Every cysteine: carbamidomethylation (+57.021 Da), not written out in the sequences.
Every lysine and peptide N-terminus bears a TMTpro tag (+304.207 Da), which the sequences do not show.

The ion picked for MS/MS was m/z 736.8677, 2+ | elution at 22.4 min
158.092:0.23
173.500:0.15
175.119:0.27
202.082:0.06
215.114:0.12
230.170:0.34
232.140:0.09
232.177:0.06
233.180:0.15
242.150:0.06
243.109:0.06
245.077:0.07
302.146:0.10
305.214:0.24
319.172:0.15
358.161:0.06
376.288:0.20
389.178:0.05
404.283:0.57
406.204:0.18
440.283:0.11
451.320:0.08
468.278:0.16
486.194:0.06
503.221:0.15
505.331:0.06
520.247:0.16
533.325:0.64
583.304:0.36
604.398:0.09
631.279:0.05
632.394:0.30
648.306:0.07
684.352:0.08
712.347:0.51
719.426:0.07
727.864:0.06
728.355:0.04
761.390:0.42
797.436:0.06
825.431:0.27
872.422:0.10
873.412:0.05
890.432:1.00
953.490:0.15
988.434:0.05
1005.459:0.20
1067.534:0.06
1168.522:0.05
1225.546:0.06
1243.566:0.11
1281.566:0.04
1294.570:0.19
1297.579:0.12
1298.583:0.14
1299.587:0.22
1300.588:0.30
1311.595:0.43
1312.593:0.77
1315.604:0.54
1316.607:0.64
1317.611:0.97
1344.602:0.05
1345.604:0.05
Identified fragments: 175.119 y1 | 232.140 y2 | 319.172 y3 | 406.204 y4 | 520.247 y5 | 648.306 y6 | 761.390 y7 | 890.432 y8 | 1005.459 y9 | 468.278 b1 | 583.304 b2 | 712.347 b3 | 825.431 b4 | 953.490 b5 | 1067.534 b6 | 158.092 y1-NH3 | 215.114 y2-NH3 | 302.146 y3-NH3 | 389.178 y4-NH3 | 503.221 y5-NH3 | 631.279 y6-NH3 | 872.422 y8-H2O | 873.412 y8-NH3 | 988.434 y9-NH3 | 440.283 a1 | 684.352 a3 | 797.436 a4 | 727.864 prec-H2O²⁺ | 728.355 prec-NH3²⁺ | 358.161 int DEL | 305.214 whole tag
Ranked matches:
#1 YDELQNSSGR | 99%
Molecular formula: C55[13C]7H98N16[15N]2O23 | Precursor neutral mass: 1471.721 Da | Residues whose order the peaks leave open: none

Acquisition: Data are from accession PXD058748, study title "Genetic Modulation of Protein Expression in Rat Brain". The sample comes from Rattus norvegicus. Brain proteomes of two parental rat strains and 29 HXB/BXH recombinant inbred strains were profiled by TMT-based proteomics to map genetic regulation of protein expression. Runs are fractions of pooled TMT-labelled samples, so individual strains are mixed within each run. The sample: material: whole brain. Enzyme: trypsin. These are HCD spectra acquired on Orbitrap Fusion.